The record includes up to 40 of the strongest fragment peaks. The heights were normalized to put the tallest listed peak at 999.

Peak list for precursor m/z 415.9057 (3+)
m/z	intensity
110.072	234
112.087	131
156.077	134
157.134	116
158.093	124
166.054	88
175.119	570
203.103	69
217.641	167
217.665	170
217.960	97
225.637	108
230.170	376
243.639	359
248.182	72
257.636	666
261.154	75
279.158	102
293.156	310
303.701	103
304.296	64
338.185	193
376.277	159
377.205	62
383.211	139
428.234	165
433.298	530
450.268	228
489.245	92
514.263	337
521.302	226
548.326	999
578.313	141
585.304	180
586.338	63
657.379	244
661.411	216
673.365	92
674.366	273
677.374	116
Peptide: (+229.16)-M(+15.99)HAEGVK(+229.16)
Chance of being right: 0.80
Also possible: none in contention
Measured neutral mass: 1244.695 Da
Ions assigned: b2++ = 257.636; intact tag = 230.170; b2 = 514.263; b3++ = 293.156; imm H = 110.072; b2-CH4SO = 450.268; b3-CH4SO = 521.302; y4 = 661.411; b3 = 585.304; y1 = 376.277; b1 = 377.205

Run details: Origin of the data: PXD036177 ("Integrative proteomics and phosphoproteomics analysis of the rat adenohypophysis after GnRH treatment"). The sample is from Rattus norvegicus. Experimental condition: material: adenohypophysis; multiplexed conditions: negative control and GnRH (gonadorelin) treated. Digested with trypsin. The peptide ions were fragmented by HCD; the mass spectrometer was Q Exactive HF.